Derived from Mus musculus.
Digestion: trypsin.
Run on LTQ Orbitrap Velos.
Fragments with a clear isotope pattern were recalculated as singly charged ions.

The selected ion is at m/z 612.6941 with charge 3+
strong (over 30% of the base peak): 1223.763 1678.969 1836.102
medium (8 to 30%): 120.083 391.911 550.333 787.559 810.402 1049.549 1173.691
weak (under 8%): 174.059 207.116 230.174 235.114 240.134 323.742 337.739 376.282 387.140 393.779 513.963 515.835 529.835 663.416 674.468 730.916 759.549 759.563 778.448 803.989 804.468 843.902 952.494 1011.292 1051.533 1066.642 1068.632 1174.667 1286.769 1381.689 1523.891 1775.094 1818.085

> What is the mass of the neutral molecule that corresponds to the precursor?
1835.060 Da, found by subtracting 1.00728 from the m/z and multiplying the difference by 3.

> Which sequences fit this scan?
1. (tmt)-K(tmt)SLPC(pam)DIC(pam)K(tmt): 99%

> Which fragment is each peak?
230.174 cleaved tag; 337.739 b2++; 376.282 y1; 387.140 int(PC(pam)D); 529.835 b5++; 550.333 y2; 663.416 y3; 674.468 b2; 730.916 b8++; 759.563 a3; 778.448 y4; 787.559 b3; 952.494 y5; 1049.549 y6; 1173.691 b6; 1286.769 b7; 1836.102 prec

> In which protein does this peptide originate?
Prosaposin (Psap, Q61207), residues 59 to 67.

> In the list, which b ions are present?
b2, b3, b5, b6, b7 and b8.

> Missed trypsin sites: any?
Yes, 1; the enzyme did not cut after K1.